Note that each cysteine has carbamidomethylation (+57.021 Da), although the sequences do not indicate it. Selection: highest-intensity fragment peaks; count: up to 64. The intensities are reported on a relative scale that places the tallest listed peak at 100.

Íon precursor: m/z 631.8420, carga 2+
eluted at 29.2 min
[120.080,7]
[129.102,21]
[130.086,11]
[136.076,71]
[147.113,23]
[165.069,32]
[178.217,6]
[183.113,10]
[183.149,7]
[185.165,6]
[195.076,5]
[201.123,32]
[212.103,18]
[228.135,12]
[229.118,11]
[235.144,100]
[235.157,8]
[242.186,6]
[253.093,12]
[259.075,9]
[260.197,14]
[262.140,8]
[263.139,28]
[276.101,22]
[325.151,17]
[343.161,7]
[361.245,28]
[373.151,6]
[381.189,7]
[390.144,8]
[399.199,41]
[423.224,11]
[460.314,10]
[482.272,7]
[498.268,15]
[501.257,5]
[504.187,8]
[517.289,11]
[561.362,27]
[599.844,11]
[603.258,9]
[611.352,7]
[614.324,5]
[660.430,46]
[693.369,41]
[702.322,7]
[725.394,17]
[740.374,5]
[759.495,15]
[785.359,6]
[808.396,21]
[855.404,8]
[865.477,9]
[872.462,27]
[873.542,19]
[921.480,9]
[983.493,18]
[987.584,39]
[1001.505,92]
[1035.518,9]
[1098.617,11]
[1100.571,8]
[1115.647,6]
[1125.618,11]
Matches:
1. M[+15.9949]QNNVVTVTIK (0.99)
Monoisotopic mass: 1261.6700 Da
Bonds covered: 10 of 10
Source protein: Candidate beta-glycosidase Glycoside hydrolase family 16 (Fjoh_3867, A5FD36)
Observed mass: 1261.669 Da
Order not shown by the fragments: none
Fragment matches: 129.102 (y1-H2O); 130.086 (y1-NH3); 147.113 (y1); 212.103 (b2-CH4SO); 242.186 (y2-H2O); 259.075 (b2-NH3); 260.197 (y2); 276.101 (b2); 361.245 (y3); 390.144 (b3); 460.314 (y4); 504.187 (b4); 561.362 (y5); 599.844 (parent-CH4SO²⁺); 603.258 (b5); 660.430 (y6); 702.322 (b6); 759.495 (y7); 785.359 (b7-H2O); 873.542 (y8); 987.584 (y9); 1098.617 (y10-NH3); 1115.647 (y10)
Further peaks fit a co-eluting peptide: YVEFNLVHDK/2 at m/z 632.32, with 262.140 (y2); 263.139 (b2); 399.199 (y3); 498.268 (y4); 611.352 (y5); 725.394 (y6); 872.462 (y7); 1001.505 (y8); 1100.571 (y9)

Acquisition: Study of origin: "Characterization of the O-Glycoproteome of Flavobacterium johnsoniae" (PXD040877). Sample from Flavobacterium johnsoniae UW101. Experimental condition: strain: UW101; extract: SDS-PAGE gel bands, trypsin digest. Peptides were generated by digestion with trypsin. The peptides were measured on Orbitrap Fusion Lumos.